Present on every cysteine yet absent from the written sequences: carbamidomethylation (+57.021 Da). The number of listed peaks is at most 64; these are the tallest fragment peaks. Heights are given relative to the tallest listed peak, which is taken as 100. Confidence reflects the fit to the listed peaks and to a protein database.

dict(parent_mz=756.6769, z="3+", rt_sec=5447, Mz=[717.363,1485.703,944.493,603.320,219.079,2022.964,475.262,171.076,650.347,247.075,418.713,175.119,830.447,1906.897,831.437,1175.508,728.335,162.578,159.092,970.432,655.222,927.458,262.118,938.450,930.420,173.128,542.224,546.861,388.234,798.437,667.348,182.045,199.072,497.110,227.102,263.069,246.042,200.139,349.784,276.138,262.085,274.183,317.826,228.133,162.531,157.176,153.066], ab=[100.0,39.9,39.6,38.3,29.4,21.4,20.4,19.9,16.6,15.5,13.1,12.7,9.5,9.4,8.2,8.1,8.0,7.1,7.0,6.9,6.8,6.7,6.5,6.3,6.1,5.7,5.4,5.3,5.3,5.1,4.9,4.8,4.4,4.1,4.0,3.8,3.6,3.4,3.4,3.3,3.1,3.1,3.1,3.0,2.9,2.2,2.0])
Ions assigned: 175.119 -> y(1) +R | 388.234 -> y(3) +NV | 475.262 -> y(4) +S | 603.320 -> y(5) +Q | 717.363 -> y(6) +N | 830.447 -> y(7) +L | 944.493 -> y(8) +N | 1485.703 -> y(12) | 263.069 -> b(2) +DM(+15.99) | 655.222 -> b(5) +FNM | 927.458 -> y(8)-NH3 | 199.072 -> b(2)-CH4SO | 200.139 -> internal NL-CO | 227.102 -> internal PE | 228.133 -> internal NL | 262.118 -> internal FN | 542.224 -> internal PEWE | 159.092 -> immonium W
Proposed sequence: DM(+15.99)FNMKPEWENLNQSNVR 0.65; or DMFNM(+15.99)KPEWENLNQSNVR 0.35
Localization is not certain.
Observed mass: 2267.009 Da

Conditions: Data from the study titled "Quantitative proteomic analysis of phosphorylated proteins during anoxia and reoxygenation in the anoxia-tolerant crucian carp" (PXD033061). In terms of species, the sample is from Carassius carassius. The sample: material: brain; extract: phosphopeptides (TiO2 enrichment). Proteolysis was carried out with trypsin. MS/MS acquired on Q Exactive.